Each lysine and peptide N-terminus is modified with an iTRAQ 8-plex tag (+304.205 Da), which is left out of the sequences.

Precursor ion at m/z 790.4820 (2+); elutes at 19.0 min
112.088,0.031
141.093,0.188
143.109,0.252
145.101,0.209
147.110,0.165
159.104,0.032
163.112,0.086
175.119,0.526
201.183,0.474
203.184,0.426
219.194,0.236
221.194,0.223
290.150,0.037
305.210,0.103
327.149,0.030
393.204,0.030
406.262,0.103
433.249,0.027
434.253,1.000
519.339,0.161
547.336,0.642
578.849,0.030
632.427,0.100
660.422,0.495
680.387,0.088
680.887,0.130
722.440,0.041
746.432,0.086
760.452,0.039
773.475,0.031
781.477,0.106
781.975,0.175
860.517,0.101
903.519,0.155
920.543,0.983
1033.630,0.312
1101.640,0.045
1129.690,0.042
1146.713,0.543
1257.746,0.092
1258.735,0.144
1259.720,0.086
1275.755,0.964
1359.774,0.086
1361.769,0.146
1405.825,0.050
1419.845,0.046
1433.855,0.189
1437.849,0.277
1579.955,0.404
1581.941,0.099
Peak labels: 175.119 -> y1 +R; 290.150 -> y2 +D; 722.440 -> y3 +K; 920.543 -> y5 +PT; 1033.630 -> y6 +L; 1146.713 -> y7 +L; 434.253 -> b1 +E; 547.336 -> b2 +L; 660.422 -> b3 +L; 1405.825 -> b7; 903.519 -> y5-17; 1129.690 -> y7-17; 406.262 -> a1; 519.339 -> a2; 632.427 -> a3; 781.477 -> precursor-18(2+); 781.975 -> precursor-17(2+); 1579.955 -> precursor; 746.432 -> internal PTKD; 112.088 -> imm. R-17; 305.210 -> whole tag
Top candidate: ELLPTKDR
Probability correct: 0.99
Next best: n/a
Modifications: only the fixed ones
Calculated monoisotopic mass: 1578.9555 Da
Error: -3.8 ppm
Share of listed intensity explained: 55%
Bonds covered: 6 of 7
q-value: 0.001
Observed mass: 1578.949 Da

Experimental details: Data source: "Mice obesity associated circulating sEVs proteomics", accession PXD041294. The study asks how obesity changes the protein cargo of circulating small extracellular vesicles (sEVs) and how this affects breast cancer. Plasma sEVs from C57BL/6 mice fed a high fat diet or a matched control diet (4 female and 4 male each) were profiled by iTRAQ 8-plex quantitative proteomics, with all groups pooled into one labelled mixture. The sample: organism: Mus musculus; strain: C57BL/6; material: circulating small extracellular vesicles from blood; extract: ultracentrifugation-purified small extracellular vesicles, tryptic peptides; diet: control diet and high fat diet samples mixed (iTRAQ). Cleaved with trypsin. Recorded on Q Exactive.